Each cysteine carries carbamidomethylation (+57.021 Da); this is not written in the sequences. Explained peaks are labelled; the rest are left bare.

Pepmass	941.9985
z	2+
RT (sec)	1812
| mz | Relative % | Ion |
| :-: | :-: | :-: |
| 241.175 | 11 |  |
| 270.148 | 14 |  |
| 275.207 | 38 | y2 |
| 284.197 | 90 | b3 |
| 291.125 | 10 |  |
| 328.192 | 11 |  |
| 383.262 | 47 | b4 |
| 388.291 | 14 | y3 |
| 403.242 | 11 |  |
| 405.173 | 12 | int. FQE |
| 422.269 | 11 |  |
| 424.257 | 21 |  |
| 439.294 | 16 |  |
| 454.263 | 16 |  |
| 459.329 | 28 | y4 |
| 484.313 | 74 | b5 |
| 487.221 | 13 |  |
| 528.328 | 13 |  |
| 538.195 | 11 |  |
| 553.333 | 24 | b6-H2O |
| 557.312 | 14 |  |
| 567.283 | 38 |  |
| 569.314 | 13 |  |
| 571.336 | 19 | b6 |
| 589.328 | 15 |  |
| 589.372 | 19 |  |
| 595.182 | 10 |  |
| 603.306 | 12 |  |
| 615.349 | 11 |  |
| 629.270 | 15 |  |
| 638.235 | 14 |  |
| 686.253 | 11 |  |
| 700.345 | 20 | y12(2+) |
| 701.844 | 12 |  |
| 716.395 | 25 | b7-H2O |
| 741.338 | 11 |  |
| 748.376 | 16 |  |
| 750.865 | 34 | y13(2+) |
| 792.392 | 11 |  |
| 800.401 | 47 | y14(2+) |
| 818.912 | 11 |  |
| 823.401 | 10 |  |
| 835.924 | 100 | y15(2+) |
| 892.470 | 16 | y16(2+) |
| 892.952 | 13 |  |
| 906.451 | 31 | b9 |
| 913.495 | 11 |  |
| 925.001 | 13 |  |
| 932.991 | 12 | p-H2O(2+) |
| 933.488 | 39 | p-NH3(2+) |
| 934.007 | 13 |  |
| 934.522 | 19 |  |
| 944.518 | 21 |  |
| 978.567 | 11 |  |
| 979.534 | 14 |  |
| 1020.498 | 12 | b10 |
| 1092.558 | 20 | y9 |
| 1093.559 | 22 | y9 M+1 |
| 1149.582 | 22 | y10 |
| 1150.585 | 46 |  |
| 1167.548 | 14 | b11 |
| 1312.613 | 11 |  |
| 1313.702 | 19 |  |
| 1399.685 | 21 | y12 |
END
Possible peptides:
1) VIAVTSYGDNFQEAIKK (probable, 90%)
2) VIAVTSYGDDFQQAIKK (unlikely, 5%)
More than one sequence is compatible with the scan.
Modified residues: none
Chemical formula: C85H135N21O27
Calculated monoisotopic mass: 1881.9836 Da
Mass error: -0.6 ppm
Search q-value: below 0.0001
Neutral mass: 1881.982 Da
Residues the ladder does not order: Q12-E13

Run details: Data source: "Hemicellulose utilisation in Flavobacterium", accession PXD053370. The sample was sourced from Flavobacterium sp. F52. Conditions of this sample: strain: DSM2064 (UW101); material: whole cells; medium: minimal A medium with xyloglucan. Enzyme used for proteolysis: trypsin. Note that the instrument was Orbitrap Fusion.